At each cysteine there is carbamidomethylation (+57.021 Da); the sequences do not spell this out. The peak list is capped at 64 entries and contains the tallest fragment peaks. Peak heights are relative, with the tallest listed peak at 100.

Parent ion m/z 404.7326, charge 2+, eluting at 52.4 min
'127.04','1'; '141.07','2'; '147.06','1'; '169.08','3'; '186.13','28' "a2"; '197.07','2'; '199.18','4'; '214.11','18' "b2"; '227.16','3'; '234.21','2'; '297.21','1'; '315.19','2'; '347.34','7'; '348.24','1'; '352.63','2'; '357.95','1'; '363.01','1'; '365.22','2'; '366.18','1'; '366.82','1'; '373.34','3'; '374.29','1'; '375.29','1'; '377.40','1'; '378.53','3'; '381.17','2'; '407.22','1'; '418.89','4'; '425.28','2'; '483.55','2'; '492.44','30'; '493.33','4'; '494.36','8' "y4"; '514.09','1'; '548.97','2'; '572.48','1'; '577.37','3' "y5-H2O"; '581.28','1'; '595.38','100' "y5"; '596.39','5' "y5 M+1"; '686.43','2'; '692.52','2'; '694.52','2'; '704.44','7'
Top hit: NVTLFSK
Confidence: 99%
Mods: none; Monoisotopic mass: 807.4491 Da; Error: +2.0 ppm; Cleavages seen: 2 of 6; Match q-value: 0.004; Protein match: Lipoprotein (mhp377, Q600S7); Location: 536-542; Taxon: Mesomycoplasma hyopneumoniae; Order taken from the database: N1-V2, L4-K7

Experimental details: Organisms in this study: Mesomycoplasma hyopneumoniae 232 and Mycoplasma feriruminatoris. Whole-proteome label-free shotgun comparison of a slow-growing mycoplasma (M. hyopneumoniae) and a fast-growing one (M. feriruminatoris) to study proteome features linked to growth rate. Cells of each species were grown in their own medium, lysed with urea or SDS buffer, with two biological replicates per condition and species. Conditions of this sample: strain: 232; material: cells; medium: Hayflick medium without glucose with 0.5% sodium pyruvate; time: 48 h growth. The proteins underwent trypsin digestion. Setup: LTQ Orbitrap Velos, CID. The fragment scans are low resolution (about ±0.5 m/z).